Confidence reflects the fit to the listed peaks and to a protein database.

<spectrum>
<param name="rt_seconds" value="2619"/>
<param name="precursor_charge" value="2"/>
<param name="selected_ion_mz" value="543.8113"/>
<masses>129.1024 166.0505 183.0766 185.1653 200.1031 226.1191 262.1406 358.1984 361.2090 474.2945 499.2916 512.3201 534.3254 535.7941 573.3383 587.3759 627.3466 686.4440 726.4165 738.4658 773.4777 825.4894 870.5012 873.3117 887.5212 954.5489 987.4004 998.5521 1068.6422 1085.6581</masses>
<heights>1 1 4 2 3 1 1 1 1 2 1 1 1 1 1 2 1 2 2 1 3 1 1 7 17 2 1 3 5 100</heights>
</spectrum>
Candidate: AQNSVIIVDK [very high]
PTMs: none
Elemental formula: C47H83N13O16
Error: -0.0 ppm
Share of listed intensity explained: 27%
Cleavages seen: 7 of 9
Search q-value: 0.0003
Observed mass: 1085.608 Da
Explained peaks:
129.1024: y1-H2O+
183.0766: b2-NH3+
200.1031: b2+
262.1406: y2+
361.2090: y3+
474.2945: y4+
499.2916: y9-H2O++
587.3759: y5+
686.4440: y6+
726.4165: b7+
773.4777: y7+
825.4894: b8+
870.5012: y8-NH3+
887.5212: y8+
998.5521: y9-NH3+

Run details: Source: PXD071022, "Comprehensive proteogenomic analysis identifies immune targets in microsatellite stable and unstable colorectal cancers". The sample analysed here came from Homo sapiens. Experimental condition: material: primary tumor tissue (colon); clinical group: gastrointestinal stromal tumor; extract: HLA class I peptides (W6/32 immunoprecipitation). Prep note: protease digestion skipped. The mass spectrometer used for acquisition was Orbitrap Ascend.